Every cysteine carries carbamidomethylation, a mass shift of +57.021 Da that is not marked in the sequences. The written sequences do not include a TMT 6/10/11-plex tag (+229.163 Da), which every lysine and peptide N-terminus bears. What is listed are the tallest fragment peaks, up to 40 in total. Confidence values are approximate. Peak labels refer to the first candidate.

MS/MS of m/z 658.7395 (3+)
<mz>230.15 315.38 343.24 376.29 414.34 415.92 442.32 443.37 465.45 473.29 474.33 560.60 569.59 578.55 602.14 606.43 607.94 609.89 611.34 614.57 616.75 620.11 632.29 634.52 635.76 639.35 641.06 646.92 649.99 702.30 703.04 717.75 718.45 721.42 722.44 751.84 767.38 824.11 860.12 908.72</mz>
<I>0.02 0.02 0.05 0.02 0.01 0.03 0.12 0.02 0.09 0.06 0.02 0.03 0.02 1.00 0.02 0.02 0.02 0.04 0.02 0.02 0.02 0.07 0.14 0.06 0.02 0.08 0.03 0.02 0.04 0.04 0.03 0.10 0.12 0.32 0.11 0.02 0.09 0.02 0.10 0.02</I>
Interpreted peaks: 376.29 y1+ +K; 473.29 y2+ +P; 415.92 y3++ +K; 465.45 y4++ +V; 578.55 y6++ +PE; 718.45 y8++ +VT(+79.97); 343.24 b1+ +L; 442.32 b2+ +V; 620.11 y7-H3PO4++; 721.42 b5-H3PO4+; 702.30 b9-H3PO4++; 767.38 y9++ or y10-H3PO4++; 443.37 b2+ iso1; 474.33 y2+ iso1; 722.44 b5-H3PO4+ iso1
Peptide: LVPVT(+79.97)PEVKPK, firm
Modifications: phosphorylation on T5
Calculated mass: 1973.1935 Da
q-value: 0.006
Species: Homo sapiens

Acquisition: The origin of the sample is Homo sapiens. Experimental condition: strain: HEK293T; material: cells; extract: phosphopeptide enrichment (Fe-NTA); fraction: 1. Proteins were subjected to digestion with trypsin. MS2 spectra: CID, acquired on Orbitrap Fusion Lumos. Expect fragment mass errors of up to 0.5 m/z.